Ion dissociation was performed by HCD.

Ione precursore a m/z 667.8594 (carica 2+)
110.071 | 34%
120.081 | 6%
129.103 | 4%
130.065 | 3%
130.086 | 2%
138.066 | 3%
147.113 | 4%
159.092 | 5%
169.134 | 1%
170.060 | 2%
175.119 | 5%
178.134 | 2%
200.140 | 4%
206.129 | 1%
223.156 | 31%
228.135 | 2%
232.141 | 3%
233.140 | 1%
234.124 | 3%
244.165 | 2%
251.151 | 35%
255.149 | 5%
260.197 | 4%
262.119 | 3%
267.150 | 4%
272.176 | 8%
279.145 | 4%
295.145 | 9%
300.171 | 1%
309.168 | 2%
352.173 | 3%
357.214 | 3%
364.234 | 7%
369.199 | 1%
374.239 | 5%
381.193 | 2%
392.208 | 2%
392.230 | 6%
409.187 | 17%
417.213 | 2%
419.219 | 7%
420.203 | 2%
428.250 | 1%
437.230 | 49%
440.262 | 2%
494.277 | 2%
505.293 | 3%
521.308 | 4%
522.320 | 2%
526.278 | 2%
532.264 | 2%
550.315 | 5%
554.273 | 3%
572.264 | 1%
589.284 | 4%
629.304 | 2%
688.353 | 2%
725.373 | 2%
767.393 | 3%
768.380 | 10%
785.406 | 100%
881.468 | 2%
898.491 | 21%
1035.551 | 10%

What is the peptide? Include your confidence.
WLHLPVGYHGR
Probability correct: 99%

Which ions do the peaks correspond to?
imm(H): 110.071
imm(W): 159.092
y1: 175.119
int. LH-CO: 223.156
y2: 232.141
int. LH: 251.151
a2: 272.176
y5++: 295.145
b2: 300.171
y3-NH3: 352.173
int. LHL: 364.234
y3: 369.199
int. PVGY: 417.213
b3-H2O: 419.219
b3: 437.230
a4: 522.320
y4: 532.264
b4: 550.315
int. PVGYH: 554.273
y5-NH3: 572.264
y5: 589.284
y6: 688.353
y7-NH3: 768.380
y7: 785.406
y8-NH3: 881.468
y8: 898.491
y9: 1035.551

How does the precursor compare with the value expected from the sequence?
Calculated m/z 667.8595 implies an error of -0.1 ppm.

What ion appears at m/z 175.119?
What appears at m/z 175.119 is y1, namely the last residue (R), charge 1+.

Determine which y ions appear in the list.
y1, y2, y3, y4, y5, y6, y7, y8 and y9.

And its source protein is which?
Fumarylacetoacetase (FAH, P16930), residues 152 to 162.